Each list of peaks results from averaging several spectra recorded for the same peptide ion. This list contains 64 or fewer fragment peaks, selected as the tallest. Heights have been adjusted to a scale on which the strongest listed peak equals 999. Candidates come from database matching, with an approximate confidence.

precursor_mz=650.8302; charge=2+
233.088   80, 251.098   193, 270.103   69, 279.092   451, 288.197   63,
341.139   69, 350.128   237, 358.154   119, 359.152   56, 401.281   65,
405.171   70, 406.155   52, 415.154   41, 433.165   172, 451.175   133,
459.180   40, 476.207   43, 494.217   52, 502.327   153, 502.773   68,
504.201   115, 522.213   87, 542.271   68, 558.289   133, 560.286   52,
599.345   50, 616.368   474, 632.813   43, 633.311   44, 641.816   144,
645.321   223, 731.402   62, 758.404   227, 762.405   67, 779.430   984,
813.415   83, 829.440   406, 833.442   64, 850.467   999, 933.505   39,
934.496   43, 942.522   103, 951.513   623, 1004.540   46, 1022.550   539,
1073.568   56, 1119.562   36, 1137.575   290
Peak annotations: 850.467 y7, 779.430 y6, 951.513 y8, 1022.550 y9, 616.368 y5, 279.092 b2, 1137.575 y10, 350.128 b3, 251.098 a2, 433.165 b4-H2O, 502.327 y4, 641.816 precursor-H2O 2+, 451.175 b4, 504.201 b5-H2O, 522.213 b5, 502.773 y9-H2O 2+, 762.405 y6-NH3, 401.281 y3, 833.442 y7-NH3, 288.197 y2, 359.152 internal DATA, 494.217 a5, 560.286 y10-H2O 2+, 599.345 y5-NH3, 1004.540 y9-H2O, 934.496 y8-NH3, 933.505 y8-H2O, 1119.562 y10-H2O
ID: YDATAYNTILR
Match confidence: 99%
Lower-ranked matches: none in contention
Modifications: none
Molecular formula: C58H89N15O19
Calculated monoisotopic mass: 1299.6459 Da
Backbone bonds with an ion: 9 of 10
Protein match: Beta-amylase (BMY1, P55005)
Protein's organism: Zea mays
Order not shown by the fragments: L10-R11

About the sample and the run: The analysed material came from Zea mays. Which fragmentation method? CID.